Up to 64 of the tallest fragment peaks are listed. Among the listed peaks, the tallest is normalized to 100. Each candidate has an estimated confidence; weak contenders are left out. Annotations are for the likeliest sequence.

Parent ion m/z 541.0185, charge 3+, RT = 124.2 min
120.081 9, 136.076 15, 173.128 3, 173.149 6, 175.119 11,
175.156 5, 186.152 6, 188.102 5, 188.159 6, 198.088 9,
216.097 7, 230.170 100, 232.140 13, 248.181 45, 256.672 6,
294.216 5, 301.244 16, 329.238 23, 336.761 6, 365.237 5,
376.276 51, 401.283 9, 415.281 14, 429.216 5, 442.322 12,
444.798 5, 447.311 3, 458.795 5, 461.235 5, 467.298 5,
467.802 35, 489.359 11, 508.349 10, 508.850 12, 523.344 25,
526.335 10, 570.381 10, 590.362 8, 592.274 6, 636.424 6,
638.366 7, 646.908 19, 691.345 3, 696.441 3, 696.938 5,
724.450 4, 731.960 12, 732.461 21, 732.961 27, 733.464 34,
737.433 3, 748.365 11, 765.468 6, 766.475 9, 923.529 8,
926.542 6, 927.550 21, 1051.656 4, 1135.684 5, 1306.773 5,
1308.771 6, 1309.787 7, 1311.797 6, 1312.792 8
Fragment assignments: 376.276 y1; 1051.656 y5; 526.335 y5 2+; 590.362 y6 2+; 646.908 y7 2+; 329.238 b1; 442.322 b2; 570.381 b3; 301.244 a1; 120.081 imm F; 230.170 cleaved tag
Top hit: [+229.1629]-VLQGFNK[+229.1629]K[+229.1629]
How sure: fairly confident
Modifications: a TMT 6/10/11-plex tag on the N-terminus, a TMT 6/10/11-plex tag on K7 and a TMT 6/10/11-plex tag on K8
Protein: Golgi-associated PDZ and coiled-coil motif-containing protein (GOPC, Q9HD26)
Protein positions: 417-424
Protein's organism: Homo sapiens

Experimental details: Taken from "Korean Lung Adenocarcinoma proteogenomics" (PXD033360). The sample was prepared from Homo sapiens. Experimental condition: material: lung tissue; clinical group: never-smoker lung adenocarcinoma without EGFR or ALK alteration; extract: tryptic peptides, high-pH reversed-phase fraction, global proteome; fraction: 7. The proteins were cleaved with trypsin. Fragment spectra were generated by HCD and measured on Q Exactive.